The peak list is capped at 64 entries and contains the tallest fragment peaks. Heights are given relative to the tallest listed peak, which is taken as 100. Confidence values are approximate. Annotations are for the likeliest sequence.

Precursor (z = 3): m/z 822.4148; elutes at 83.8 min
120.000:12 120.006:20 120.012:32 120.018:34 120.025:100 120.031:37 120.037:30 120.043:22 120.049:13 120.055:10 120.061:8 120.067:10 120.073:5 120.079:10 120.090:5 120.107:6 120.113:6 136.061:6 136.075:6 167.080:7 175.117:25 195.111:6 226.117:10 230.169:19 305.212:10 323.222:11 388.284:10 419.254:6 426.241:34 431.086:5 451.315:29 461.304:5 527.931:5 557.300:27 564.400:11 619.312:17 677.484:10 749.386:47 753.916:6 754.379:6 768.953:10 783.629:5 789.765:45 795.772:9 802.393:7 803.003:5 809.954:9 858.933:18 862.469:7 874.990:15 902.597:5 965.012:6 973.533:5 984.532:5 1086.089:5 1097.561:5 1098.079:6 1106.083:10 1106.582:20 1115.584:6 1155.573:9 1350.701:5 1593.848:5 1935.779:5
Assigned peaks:
175.12  y1+
305.21  intact tag
419.25  b1+
426.24  y4+
619.31  b3-H3PO4+
749.39  y7+
768.95  y11++
789.77  precursor-H3PO4+++
802.39  b8++
809.95  b9-H3PO4++
858.93  b9++
862.47  y8+
874.99  y13++
Sequence: [+304.2071]-NMS[+79.9663]PDEIK[+304.2071]IPPEPPGR
Certainty: fairly confident, 90%
Competing matches: none found
Mods: a TMTpro tag on the N-terminus, phosphorylation on S3 and a TMTpro tag on K8
Mass error: -18.5 ppm
Explained intensity: 28%
Order not fixed by the main ion series: M2-S3, P4-D5, E6-K8, P10-E12, P13-G15

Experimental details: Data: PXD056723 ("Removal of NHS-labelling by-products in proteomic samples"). Species listed for the study: Homo sapiens and Bos taurus. The protease used was trypsin. Precursors were fragmented using HCD; instrument: Orbitrap Ascend.